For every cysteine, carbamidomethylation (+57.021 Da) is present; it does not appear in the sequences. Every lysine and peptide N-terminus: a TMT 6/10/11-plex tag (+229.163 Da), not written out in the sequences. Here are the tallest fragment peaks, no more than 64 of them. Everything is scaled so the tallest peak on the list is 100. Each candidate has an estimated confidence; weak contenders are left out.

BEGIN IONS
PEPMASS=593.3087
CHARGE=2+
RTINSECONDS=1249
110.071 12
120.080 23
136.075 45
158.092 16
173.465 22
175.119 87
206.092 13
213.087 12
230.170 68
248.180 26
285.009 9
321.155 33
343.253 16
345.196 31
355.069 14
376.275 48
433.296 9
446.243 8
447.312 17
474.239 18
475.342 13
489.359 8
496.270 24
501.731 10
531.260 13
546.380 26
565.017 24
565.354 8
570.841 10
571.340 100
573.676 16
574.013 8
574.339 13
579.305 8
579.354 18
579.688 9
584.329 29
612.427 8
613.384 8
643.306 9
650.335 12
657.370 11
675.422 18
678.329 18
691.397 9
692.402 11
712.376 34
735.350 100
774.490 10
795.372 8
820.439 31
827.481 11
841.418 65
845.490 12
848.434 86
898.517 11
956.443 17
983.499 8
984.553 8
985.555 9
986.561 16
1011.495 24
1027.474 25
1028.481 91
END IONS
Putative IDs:
1) DEGFGLYR, 99%
Molecular formula: C51[13C]4H81N12[15N]O16 | Calculated monoisotopic mass: 1184.6029 Da | Explained intensity: 47% | Bond coverage: 7 of 7 | Protein: Mitochondrial carrier protein (CTHT_0007260, G0RYM9) | Species: Chaetomium thermophilum | Observed mass: 1184.603 Da | Residues the ladder does not order: none
Annotated peaks: 120.080 immonium F; 136.075 immonium Y; 158.092 y1-NH3; 175.119 y1; 230.170 intact tag; 321.155 y2-NH3; 345.196 b1; 446.243 a2; 474.239 b2; 531.260 b3; 650.335 a4; 678.329 b4; 712.376 y6; 735.350 b5; 820.439 a6; 841.418 y7; 848.434 b6; 983.499 a7; 1011.495 b7
Apparently also in the isolation window: EHM(ox)FPDVEGLK (3+), giving 376.275 y1; 489.359 y2; 496.270 b2; 546.380 y3; 643.306 b3; 675.422 y4; 774.490 y5

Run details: Sample origin: Thermochaetoides thermophila. Conditions of this sample: strain: CGMCC 3.17990; material: mycelium; medium: CCM medium; time: 3 days growth; temperature: 30, 50 and 55 °C mixed in one TMT set; fraction: 11. Proteolysis: trypsin. These are HCD spectra acquired on Q Exactive Plus.